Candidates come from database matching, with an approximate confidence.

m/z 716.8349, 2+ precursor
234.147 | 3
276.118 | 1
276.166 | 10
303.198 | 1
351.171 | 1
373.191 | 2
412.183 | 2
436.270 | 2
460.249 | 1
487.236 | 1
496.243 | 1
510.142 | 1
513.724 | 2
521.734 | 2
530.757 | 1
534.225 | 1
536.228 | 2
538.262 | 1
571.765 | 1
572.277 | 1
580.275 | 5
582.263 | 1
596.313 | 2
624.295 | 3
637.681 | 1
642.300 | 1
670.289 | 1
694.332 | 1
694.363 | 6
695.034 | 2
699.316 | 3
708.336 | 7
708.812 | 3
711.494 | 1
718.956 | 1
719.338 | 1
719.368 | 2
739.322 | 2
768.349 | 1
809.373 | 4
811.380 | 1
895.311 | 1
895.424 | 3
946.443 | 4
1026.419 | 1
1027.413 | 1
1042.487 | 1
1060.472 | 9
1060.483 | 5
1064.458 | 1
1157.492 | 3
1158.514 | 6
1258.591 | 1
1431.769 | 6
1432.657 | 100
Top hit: C[+57.0215]LVNHDGVFDTR (confident)
Modified residues: carbamidomethylation on C1
Chemical formula: C60H93N19O20S
Theoretical neutral mass: 1431.6565 Da
Backbone bonds with an ion: 8 of 11
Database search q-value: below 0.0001
Protein match: Acylamino-acid-releasing enzyme (CCNA_02065, A0A0H3C9P9)
Matched peaks:
234.147 | 3 ?
276.118 | 1 ?
276.166 | 10 y2
303.198 | 1 ?
351.171 | 1 ?
373.191 | 2 b3
412.183 | 2 ?
436.270 | 2 ?
460.249 | 1 ?
487.236 | 1 b4
496.243 | 1 ?
510.142 | 1 ?
513.724 | 2 ?
521.734 | 2 b9^2
530.757 | 1 ?
534.225 | 1 ?
536.228 | 2 ?
538.262 | 1 y4
571.765 | 1 y10-17^2
572.277 | 1 ?
580.275 | 5 y10^2
582.263 | 1 ?
596.313 | 2 ?
624.295 | 3 b5
637.681 | 1 ?
642.300 | 1 ?
670.289 | 1 ?
694.332 | 1 ?
694.363 | 6 y6
695.034 | 2 ?
699.316 | 3 ?
708.336 | 7 parent-17^2
708.812 | 3 ?
711.494 | 1 ?
718.956 | 1 ?
719.338 | 1 ?
719.368 | 2 ?
739.322 | 2 b6
768.349 | 1 ?
809.373 | 4 y7
811.380 | 1 ?
895.311 | 1 ?
895.424 | 3 b8
946.443 | 4 y8
1026.419 | 1 ?
1027.413 | 1 ?
1042.487 | 1 b9
1060.472 | 9 ?
1060.483 | 5 y9
1064.458 | 1 ?
1157.492 | 3 b10
1158.514 | 6 ?
1258.591 | 1 ?
1431.769 | 6 ?
1432.657 | 100 ?

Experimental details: The specimen is from Caulobacter vibrioides NA1000. Sample conditions: strain: NA1000; medium: PYE. The digesting enzyme was trypsin. Data acquired on timsTOF Pro.